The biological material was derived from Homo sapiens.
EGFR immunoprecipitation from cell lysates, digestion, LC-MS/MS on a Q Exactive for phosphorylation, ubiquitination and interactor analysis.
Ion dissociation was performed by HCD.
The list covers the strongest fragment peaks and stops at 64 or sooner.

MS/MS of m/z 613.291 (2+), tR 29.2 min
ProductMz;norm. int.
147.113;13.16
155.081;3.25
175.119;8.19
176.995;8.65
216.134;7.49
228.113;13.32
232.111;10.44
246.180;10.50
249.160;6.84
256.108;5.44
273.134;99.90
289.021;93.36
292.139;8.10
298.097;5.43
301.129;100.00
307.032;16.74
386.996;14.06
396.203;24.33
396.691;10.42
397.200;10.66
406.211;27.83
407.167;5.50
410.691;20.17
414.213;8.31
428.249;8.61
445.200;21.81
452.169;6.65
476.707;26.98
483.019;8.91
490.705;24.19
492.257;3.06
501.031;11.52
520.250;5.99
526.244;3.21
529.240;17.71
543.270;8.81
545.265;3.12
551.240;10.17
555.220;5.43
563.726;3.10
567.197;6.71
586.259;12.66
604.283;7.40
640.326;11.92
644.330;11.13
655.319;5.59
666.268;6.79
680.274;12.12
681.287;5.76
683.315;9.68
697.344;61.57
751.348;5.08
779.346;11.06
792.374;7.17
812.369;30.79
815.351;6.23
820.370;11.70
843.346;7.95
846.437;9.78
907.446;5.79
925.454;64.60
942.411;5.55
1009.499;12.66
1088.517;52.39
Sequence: HYIDGPHC(+57.02)VK - near certain
PTMs: carbamidomethylation on C8; Formula: C54H80N16O15S; Calculated monoisotopic mass: 1224.5710 Da; Explained intensity: 62%; Bonds covered: 9 of 9; Protein: Epidermal growth factor receptor (EGFR, P00533)
Explained peaks: 147.113 -> y1, 155.081 -> int(GP), 246.180 -> y2, 273.134 -> a2, 292.139 -> int(GPH), 298.097 -> int(HC(+57.02)), 301.129 -> b2, 396.203 -> b3-18, 406.211 -> y3, 407.167 -> int(DGPH), 410.691 -> b7^2+, 414.213 -> b3, 452.169 -> int(GPHC(+57.02)), 490.705 -> b8^2+, 526.244 -> y4-17, 529.240 -> b4, 543.270 -> y4, 586.259 -> b5, 604.283 -> parent-18^2+, 640.326 -> y5, 655.319 -> a6, 683.315 -> b6, 697.344 -> y6, 792.374 -> a7, 812.369 -> y7, 820.370 -> b7, 907.446 -> y8-18, 925.454 -> y8, 1088.517 -> y9